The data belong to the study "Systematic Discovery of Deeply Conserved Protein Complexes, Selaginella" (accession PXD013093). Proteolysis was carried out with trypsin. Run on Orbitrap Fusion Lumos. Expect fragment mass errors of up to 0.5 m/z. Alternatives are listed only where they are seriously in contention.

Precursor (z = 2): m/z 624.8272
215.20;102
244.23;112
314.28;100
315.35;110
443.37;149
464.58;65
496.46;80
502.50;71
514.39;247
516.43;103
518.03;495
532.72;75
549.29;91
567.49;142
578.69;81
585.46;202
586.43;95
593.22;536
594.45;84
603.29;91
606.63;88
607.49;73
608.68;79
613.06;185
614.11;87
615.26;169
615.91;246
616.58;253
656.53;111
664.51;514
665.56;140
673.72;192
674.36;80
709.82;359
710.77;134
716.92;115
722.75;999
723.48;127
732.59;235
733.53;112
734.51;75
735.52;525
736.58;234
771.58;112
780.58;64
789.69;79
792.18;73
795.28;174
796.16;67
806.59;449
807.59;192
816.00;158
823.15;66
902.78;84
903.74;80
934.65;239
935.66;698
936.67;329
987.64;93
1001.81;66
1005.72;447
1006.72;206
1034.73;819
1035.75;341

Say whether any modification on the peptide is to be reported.
No.

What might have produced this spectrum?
{"TLVEAAADYAPK": "99%"}

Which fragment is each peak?
b2 (215.20), y2 (244.23), b3 (314.28), y3 (315.35), b4 (443.37), b5-H2O (496.46), b5 (514.39), y10²⁺ (518.03), b6-H2O (567.49), b6 (585.46), b6+i (586.43), prec-H2O²⁺ (615.91), b7 (656.53), y6 (664.51), y6+i (665.56), y7 (735.52), y7+i (736.58), b8 (771.58), y8-NH3 (789.69), y8 (806.59), y8+i (807.59), b9 (934.65), y9 (935.66), y9+i (936.67), b10-H2O (987.64), b10 (1005.72), b10+i (1006.72), y10 (1034.73), y10+i (1035.75)

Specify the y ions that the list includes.
y2, y3, y6, y7, y8, y9 and y10.

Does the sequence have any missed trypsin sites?
No missed sites.

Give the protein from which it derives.
Malate dehydrogenase (SELMODRAFT_133168, D8T6P0), residues 128 to 139; the same sequence is also encoded elsewhere (other genes: 1).